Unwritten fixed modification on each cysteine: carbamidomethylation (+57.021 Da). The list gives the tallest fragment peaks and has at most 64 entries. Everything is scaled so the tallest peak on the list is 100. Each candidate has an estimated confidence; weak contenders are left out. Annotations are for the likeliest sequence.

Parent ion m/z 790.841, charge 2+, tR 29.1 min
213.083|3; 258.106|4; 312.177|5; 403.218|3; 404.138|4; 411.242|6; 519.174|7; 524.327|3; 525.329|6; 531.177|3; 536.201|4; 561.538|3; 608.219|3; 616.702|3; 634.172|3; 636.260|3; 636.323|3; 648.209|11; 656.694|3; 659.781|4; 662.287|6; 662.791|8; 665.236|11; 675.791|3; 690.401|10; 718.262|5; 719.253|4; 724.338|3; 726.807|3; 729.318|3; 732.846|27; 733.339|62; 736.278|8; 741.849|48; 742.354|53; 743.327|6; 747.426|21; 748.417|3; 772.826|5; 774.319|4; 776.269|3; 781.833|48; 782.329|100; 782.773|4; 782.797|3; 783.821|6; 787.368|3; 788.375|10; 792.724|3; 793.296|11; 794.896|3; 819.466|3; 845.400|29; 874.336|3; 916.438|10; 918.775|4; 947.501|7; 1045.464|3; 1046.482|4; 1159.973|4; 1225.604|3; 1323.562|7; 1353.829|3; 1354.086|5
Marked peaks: 258.11 b2, 312.18 y2, 404.14 b3-NH3, 411.24 y3, 519.17 b4-NH3, 524.33 y4, 536.20 b4, 648.21 b5-NH3, 662.29 y11²⁺, 662.79 y11²⁺+i, 665.24 b5, 690.40 y6-H3PO4, 718.26 b6-H2O, 719.25 b6-NH3, 726.81 y12²⁺, 736.28 b6, 741.85 p-H3PO4²⁺, 742.35 p-H3PO4²⁺+i, 747.43 y7-H3PO4, 776.27 b7-NH3, 781.83 p-H2O²⁺, 782.33 p-NH3²⁺, 788.38 y6, 793.30 b7, 845.40 y7, 916.44 y8, 947.50 y9-H3PO4, 1045.46 y9, 1225.60 y11-H3PO4, 1323.56 y11
Matches:
1. QEYDEAGPS[Phospho]IVHR (confidence 0.99)
Modifications: phosphorylation on S9 | Formula: C64H98N19O26P | Monoisotopic mass: 1579.6668 Da | Cleavages seen: 9 of 12 | Precursor neutral mass: 1579.667 Da | Order not fixed by the main ion series: Y3-D4, P8-S9, H12-R13

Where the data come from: Organism(s): Homo sapiens. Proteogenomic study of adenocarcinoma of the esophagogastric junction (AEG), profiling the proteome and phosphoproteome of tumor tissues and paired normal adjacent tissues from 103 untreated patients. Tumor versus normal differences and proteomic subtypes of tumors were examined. Digestion: trypsin. Spectra were acquired on autoflex.